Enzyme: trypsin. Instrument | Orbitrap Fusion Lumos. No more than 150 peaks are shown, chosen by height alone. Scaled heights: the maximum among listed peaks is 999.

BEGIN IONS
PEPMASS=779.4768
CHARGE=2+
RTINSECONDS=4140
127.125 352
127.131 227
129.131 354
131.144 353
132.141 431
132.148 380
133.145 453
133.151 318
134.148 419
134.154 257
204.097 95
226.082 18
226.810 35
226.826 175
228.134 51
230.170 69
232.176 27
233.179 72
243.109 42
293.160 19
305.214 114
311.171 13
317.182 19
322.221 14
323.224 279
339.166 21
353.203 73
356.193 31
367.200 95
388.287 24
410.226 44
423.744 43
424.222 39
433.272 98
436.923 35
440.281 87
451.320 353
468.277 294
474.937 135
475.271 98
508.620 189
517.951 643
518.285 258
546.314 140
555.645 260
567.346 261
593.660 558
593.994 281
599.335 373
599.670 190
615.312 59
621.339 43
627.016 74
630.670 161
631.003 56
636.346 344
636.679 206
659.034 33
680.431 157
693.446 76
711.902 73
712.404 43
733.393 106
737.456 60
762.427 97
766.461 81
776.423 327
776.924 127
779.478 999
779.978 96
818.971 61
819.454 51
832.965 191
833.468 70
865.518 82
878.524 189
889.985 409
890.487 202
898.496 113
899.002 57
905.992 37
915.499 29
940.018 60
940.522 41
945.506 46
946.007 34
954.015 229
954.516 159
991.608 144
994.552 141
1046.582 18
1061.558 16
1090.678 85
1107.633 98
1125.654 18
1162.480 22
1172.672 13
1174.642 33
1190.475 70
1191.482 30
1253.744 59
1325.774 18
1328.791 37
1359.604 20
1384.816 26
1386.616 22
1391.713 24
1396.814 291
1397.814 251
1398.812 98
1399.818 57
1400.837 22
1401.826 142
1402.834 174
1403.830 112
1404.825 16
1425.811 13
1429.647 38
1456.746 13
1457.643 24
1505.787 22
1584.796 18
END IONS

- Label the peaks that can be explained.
  451.320 -> y1 +K[TMTpro], 693.446 -> y3 +EL, 878.524 -> y5 +GQ, 991.608 -> y6 +L, 1090.678 -> y7 +V, 468.277 -> b1 +[TMTpro]-Y, 567.346 -> b2 +V, 680.431 -> b3 +L, 737.456 -> b4 +G, 994.552 -> b6 +QE, 1107.633 -> b7 +L, 440.281 -> a1, 779.478 -> precursor(2+), 305.214 -> tag ion, 127.125 -> tag reporter, 127.131 -> tag reporter, 129.131 -> tag reporter, 131.144 -> tag reporter, 132.141 -> tag reporter, 132.148 -> tag reporter, 133.145 -> tag reporter, 133.151 -> tag reporter, 134.148 -> tag reporter, 134.154 -> tag reporter, 779.978 -> precursor(2+) 13C

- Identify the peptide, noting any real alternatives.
  1. [TMTpro]-YVLGQELK[TMTpro]: 99%